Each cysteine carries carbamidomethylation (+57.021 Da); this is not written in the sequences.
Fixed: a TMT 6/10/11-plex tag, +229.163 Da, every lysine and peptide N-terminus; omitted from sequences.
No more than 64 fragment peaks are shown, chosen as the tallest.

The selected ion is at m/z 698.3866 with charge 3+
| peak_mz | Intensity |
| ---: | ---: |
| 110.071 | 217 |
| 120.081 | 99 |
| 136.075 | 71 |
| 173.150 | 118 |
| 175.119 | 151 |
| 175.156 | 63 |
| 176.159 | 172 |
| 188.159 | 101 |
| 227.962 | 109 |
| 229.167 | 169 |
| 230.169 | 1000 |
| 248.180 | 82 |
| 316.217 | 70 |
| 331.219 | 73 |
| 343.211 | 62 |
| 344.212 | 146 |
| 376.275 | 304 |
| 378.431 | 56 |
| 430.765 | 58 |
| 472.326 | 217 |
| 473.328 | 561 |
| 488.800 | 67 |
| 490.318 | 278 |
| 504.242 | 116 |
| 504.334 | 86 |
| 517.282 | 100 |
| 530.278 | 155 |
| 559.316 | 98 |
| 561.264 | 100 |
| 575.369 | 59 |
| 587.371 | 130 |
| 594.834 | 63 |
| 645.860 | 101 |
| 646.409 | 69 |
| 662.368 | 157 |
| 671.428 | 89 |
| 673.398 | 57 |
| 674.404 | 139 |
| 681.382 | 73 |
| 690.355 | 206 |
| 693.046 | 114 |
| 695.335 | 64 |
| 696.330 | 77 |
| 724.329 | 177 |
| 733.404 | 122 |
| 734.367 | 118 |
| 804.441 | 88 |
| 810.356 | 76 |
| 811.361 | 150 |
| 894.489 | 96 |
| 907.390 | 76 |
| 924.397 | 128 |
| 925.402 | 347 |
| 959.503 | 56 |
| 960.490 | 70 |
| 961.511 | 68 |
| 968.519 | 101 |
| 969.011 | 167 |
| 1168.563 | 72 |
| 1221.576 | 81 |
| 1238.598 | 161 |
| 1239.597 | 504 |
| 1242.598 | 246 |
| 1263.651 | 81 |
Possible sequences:
#1 TADKENATAAGDNK (0.90)
Theoretical neutral mass: 2092.1369 Da
Share of listed intensity explained: 25%
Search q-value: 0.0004
Protein: Protein phosphatase Slingshot (ssh, Q6NN85)
Position in protein: 180-193
Precursor neutral mass: 2092.138 Da
Order not fixed by the main ion series: A2-D3, K4-N6, G11-D12
Labelled peaks: tag ion at 230.17; b1 at 331.22; y1 at 376.28; y2 at 490.32; b3 at 517.28; b6++ at 559.32; b7++ at 594.83; y4 at 662.37; y5 at 733.40; y6 at 804.44; y8-NH3 at 959.50

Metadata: The specimen is from Drosophila melanogaster. The sample: material: embryos; time: 18-24 h after egg laying; extract: anti-HA immunoprecipitation; mixed conditions: BRWD3-HA IP and Oregon-R control IP, 3 replicates each. Digest: trypsin. Acquisition details: instrument Orbitrap Fusion, fragmentation HCD.